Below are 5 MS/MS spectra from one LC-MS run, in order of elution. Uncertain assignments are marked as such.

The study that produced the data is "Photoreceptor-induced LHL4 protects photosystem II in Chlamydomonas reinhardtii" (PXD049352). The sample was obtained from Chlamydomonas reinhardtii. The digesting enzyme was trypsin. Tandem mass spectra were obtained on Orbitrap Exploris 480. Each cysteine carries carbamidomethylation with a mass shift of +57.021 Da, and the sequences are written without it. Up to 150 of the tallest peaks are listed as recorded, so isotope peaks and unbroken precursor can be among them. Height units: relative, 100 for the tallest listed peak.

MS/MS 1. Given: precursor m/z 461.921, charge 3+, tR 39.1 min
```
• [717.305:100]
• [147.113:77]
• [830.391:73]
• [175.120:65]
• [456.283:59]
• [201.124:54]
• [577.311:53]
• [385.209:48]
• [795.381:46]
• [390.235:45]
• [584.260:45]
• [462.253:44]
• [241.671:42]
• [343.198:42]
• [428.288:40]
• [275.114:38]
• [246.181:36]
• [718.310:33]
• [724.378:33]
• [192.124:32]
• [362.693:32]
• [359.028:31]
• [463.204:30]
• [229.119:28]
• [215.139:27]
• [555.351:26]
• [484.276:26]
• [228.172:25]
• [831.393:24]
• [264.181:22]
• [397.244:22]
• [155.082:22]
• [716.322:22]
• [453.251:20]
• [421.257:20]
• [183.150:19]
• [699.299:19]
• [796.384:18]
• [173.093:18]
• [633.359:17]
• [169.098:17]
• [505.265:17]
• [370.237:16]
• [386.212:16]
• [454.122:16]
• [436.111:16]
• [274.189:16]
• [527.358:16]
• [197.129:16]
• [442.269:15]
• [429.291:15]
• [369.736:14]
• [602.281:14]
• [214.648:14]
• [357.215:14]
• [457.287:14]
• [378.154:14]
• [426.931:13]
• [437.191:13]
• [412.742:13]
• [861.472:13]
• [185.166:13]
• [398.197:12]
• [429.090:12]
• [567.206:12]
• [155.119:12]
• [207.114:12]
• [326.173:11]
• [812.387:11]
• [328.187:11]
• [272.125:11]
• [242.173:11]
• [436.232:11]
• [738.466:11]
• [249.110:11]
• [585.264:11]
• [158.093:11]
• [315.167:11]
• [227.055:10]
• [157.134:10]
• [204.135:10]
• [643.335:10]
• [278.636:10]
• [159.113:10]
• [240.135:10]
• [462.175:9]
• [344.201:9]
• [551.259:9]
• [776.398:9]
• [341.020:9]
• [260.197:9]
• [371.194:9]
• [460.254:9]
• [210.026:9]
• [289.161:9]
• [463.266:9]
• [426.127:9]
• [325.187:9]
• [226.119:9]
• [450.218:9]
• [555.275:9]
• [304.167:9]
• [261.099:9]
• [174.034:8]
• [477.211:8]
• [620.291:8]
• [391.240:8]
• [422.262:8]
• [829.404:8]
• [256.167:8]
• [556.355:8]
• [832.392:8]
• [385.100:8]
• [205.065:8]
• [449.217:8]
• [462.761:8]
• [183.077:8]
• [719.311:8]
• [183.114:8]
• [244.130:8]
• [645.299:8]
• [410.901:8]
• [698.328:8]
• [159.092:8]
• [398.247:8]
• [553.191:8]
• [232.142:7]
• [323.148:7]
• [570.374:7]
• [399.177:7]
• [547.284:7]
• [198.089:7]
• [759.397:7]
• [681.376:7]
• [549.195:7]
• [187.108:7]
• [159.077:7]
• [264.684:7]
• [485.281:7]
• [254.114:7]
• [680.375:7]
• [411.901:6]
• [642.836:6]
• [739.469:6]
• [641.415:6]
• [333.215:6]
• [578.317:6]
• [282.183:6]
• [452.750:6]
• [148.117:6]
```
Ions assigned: y1 (147.113); y2 (246.181); y3 (333.215); y4 (390.235); y5 (505.265); y6 (602.281); y7 (716.322); y8 (829.404); b2 (228.172); b3 (343.198); b4 (456.283); b5 (555.351); y4-NH3^2 (187.108); y5-H2O^2 (244.130); y7-NH3 (699.299); y8-NH3 (812.387); b3-H2O (325.187); b3-NH3 (326.173); a4 (428.288); a5 (527.358); internal DIV (328.187); internal KDI (357.215); y1 iso1 (148.117); b3 iso1 (344.201); y4 iso1 (391.240); a4 iso1 (429.291); b4 iso1 (457.287); b5 iso1 (556.355)
Possible sequences:
* VKDIVLND(-h2o)DGSVK [fair]

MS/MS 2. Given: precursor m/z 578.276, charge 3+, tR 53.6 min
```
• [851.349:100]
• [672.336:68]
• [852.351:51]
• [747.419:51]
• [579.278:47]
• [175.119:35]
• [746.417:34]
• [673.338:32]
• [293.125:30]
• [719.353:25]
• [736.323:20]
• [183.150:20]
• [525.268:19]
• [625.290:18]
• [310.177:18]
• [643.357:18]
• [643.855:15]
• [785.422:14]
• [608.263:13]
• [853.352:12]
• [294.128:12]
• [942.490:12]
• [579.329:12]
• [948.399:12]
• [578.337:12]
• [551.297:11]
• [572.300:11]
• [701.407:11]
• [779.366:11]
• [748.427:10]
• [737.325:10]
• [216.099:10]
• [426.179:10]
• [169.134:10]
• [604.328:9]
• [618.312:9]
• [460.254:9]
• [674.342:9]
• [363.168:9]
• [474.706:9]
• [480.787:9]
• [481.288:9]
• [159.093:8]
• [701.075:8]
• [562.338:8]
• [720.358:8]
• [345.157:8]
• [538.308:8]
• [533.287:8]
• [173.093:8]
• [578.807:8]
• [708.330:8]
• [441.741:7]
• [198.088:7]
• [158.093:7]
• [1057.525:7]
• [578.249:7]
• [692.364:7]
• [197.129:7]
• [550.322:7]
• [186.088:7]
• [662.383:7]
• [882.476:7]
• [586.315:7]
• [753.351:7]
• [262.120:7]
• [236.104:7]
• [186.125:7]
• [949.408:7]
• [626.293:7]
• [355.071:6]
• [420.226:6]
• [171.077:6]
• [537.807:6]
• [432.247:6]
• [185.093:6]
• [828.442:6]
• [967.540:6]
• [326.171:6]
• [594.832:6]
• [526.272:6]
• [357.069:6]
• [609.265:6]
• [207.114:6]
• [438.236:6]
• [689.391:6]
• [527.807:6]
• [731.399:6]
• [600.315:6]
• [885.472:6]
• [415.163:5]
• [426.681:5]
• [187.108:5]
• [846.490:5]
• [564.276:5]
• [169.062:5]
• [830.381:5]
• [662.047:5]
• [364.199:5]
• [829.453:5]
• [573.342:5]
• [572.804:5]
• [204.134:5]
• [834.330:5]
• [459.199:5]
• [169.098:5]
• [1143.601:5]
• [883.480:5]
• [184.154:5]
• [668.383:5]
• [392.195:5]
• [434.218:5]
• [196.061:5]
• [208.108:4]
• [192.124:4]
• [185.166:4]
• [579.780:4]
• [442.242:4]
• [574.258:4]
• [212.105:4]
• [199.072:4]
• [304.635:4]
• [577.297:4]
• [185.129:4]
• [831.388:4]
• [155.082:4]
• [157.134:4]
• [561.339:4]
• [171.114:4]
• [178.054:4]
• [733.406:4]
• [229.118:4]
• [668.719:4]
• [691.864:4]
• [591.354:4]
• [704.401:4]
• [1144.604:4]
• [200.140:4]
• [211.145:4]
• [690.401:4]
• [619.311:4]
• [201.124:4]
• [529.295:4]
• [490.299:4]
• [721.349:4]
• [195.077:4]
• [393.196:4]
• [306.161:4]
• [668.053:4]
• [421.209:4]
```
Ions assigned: y2 (310.177); y3 (438.236); y4 (525.268); y5 (672.336); y6 (785.422); y7 (882.476); y7^2 (441.741); b6 (608.263); b6^2 (304.635); b7 (736.323); b8 (851.349); b8^2 (426.179); b9 (948.399); b9^2 (474.706); y3-H2O (420.226); y3-NH3 (421.209); b8-NH3 (834.330); a7 (708.330); internal DPI (326.171); internal FSQ-H2O (345.157); internal FSQ (363.168); b8^2 iso1 (426.681); y7^2 iso1 (442.242); y4 iso1 (526.272); b6 iso1 (609.265); y5 iso1 (673.338); y5 iso2 (674.342); b7 iso1 (737.325); b8 iso1 (852.351); b8 iso2 (853.352); y7 iso1 (883.480); b9 iso1 (949.408)
Possible sequences:
* KPGSVDQDPIFSQYK + an aluminium ion in place of three protons (+23.958 Da) (site open) [good]

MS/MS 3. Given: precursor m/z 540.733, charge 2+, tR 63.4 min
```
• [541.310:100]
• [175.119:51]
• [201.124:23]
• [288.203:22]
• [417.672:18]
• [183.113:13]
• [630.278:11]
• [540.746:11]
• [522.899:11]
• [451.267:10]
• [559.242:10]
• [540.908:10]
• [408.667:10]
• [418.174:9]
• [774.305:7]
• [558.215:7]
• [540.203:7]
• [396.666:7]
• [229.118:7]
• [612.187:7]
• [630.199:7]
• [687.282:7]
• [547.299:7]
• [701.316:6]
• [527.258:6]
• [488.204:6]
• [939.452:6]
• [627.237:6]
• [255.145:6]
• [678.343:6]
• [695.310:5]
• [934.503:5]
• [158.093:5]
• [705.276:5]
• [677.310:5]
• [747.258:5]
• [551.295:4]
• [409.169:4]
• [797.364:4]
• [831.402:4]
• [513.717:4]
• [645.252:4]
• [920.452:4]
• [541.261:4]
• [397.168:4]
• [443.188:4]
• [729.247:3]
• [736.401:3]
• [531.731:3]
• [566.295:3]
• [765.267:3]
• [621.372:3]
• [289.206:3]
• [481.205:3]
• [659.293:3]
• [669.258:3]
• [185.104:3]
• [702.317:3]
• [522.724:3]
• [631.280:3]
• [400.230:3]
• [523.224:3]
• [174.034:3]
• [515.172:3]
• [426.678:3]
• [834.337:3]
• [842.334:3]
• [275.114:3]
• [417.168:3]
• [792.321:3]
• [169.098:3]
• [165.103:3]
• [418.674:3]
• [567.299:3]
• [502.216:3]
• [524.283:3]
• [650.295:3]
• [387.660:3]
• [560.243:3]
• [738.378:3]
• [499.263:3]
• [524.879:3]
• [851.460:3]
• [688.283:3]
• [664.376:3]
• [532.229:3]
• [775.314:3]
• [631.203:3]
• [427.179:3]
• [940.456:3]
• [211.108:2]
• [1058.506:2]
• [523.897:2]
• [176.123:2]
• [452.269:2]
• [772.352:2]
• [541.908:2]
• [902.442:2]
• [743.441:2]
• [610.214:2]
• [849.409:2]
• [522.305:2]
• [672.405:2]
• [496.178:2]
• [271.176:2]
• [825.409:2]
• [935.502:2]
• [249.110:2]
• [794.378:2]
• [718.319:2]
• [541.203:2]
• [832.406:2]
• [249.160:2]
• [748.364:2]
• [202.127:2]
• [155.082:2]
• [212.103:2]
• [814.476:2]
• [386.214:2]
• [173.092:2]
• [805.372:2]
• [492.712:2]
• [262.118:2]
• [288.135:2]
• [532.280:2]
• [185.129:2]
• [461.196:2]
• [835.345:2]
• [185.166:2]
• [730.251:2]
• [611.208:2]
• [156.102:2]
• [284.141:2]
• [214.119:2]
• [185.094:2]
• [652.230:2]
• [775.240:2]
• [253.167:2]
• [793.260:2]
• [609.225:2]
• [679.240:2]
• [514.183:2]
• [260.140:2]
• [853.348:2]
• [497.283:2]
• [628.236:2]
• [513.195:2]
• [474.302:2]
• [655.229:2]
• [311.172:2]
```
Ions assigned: y1 (175.119); y2 (288.203); y3 (451.267); y4 (566.295); y5 (705.276); y6^2 (426.678); b2 (229.118); b4 (515.172); b5 (630.199); b6 (793.260); y1-NH3 (158.093); y2-NH3 (271.176); y6-H2O (834.337); y6-H2O^2 (417.672); b2-H2O (211.108); b5-H2O (612.187); a2 (201.124); a6 (765.267); precursor-H2O^2 (531.731); y1 iso1 (176.123); a2 iso1 (202.127); y2 iso1 (289.206); y6-H2O^2 iso1 (418.174); y6-H2O^2 iso2 (418.674); y6^2 iso1 (427.179); y3 iso1 (452.269); precursor-H2O^2 iso1 (532.229); b5 iso1 (631.203); y6-H2O iso1 (835.345)
Possible sequences:
* EVFDDYLR + an aluminium ion in place of three protons (+23.958 Da) (site open) [good]

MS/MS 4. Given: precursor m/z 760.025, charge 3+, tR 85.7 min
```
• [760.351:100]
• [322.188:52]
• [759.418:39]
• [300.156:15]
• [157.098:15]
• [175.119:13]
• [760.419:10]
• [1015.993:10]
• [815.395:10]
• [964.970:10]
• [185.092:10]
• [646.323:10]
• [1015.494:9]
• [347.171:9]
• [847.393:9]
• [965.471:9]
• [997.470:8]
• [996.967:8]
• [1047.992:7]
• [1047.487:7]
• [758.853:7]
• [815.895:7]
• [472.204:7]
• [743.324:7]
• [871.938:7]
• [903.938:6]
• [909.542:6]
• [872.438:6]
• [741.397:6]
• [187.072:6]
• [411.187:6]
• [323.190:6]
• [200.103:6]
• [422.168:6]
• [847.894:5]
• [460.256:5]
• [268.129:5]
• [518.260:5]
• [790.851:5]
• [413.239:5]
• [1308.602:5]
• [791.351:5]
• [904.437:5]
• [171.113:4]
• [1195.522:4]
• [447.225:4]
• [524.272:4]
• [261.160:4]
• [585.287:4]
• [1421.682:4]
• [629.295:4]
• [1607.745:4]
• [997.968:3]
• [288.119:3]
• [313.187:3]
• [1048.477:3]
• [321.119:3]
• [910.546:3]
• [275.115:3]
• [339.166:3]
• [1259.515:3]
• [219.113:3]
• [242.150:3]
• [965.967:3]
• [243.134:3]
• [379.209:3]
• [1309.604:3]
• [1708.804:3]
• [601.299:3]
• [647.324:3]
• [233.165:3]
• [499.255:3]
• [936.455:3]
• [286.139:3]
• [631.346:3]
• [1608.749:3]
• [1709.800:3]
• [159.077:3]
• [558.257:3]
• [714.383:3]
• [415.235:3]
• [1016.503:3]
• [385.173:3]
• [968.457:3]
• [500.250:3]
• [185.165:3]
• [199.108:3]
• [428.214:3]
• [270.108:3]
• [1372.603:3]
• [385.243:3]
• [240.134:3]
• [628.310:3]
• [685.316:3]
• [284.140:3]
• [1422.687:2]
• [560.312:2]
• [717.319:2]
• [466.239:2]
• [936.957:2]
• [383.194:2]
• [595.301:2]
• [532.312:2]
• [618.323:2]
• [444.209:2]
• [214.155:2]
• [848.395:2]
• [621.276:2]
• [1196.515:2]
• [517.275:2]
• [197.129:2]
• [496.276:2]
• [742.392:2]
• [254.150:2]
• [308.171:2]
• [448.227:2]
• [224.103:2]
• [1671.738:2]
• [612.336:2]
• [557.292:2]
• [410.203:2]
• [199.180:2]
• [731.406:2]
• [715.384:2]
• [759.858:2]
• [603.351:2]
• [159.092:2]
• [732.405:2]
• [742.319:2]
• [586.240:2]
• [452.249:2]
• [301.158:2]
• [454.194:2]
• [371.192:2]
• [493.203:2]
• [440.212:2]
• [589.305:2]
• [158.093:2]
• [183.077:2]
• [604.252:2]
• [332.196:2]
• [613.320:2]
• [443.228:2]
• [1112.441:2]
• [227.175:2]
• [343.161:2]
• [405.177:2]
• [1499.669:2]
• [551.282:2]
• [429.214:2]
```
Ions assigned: y1 (175.119); y2 (322.188); y3^2 (219.113); y11^2 (717.319); y12^2 (790.851); y13^2 (847.393); y14^2 (903.938); y15^2 (968.457); y16^2 (996.967); y17^2 (1047.487); b2 (185.092); b3 (286.139); b4 (343.161); b5 (472.204); b6 (585.287); y1-NH3 (158.093); b3-H2O (268.129); b5-H2O (454.194); a2 (157.098); a5 (444.209); a6 (557.292); internal TGE-H2O (270.108); internal TGE (288.119); internal GEI (300.156); internal PTGE (385.173); internal GEII (413.239); imm W (159.092); internal GEI iso1 (301.158); y2 iso1 (323.190); y12^2 iso1 (791.351); y13^2 iso1 (847.894); y13^2 iso2 (848.395); y14^2 iso1 (904.437); y16^2 iso1 (997.470); y16^2 iso2 (997.968); y17^2 iso1 (1047.992)
Possible sequences:
* SPTGEIIFGGETMRFW(diox)DFR [tentative]
* SPTGEIIFGGETM(diox)RFWDFR [speculative]
Same sequence; the site is what is uncertain.

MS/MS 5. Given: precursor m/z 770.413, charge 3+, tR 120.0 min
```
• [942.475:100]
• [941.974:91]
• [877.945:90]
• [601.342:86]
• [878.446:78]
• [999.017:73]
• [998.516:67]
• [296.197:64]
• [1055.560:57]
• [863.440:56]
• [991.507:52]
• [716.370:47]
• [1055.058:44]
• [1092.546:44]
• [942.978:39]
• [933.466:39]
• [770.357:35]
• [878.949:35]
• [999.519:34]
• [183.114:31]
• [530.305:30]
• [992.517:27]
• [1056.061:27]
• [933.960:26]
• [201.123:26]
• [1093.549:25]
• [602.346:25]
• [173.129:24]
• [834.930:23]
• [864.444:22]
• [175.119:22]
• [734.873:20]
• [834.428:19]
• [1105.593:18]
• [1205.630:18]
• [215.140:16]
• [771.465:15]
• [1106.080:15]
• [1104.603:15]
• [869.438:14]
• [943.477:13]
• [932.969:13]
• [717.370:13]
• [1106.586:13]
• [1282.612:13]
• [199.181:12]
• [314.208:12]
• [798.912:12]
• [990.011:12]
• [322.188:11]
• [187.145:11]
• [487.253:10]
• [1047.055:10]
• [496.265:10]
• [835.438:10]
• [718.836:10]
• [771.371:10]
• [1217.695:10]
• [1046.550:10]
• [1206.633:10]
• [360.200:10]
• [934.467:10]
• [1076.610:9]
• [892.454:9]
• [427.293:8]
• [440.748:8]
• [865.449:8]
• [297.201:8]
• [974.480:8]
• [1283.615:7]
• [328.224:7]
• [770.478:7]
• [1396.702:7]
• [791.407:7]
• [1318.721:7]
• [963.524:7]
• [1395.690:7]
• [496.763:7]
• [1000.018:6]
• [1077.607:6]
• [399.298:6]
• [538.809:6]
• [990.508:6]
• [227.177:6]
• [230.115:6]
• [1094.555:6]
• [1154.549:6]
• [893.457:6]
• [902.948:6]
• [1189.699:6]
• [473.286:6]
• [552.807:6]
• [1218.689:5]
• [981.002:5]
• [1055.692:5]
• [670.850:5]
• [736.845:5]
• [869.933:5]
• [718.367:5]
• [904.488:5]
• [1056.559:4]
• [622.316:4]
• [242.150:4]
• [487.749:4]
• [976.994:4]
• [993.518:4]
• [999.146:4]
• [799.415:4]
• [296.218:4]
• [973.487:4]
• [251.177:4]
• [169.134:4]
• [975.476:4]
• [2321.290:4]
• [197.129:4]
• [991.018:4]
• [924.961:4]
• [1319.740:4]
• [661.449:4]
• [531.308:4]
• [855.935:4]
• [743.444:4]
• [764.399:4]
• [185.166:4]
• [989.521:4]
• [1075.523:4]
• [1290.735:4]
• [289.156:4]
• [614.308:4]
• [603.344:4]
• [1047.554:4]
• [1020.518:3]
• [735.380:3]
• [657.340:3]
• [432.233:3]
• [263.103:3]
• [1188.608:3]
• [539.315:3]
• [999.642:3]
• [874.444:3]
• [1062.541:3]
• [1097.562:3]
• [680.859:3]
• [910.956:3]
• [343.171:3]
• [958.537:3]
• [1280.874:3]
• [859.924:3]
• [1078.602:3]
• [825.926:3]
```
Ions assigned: none made
Possible sequences: no reliable match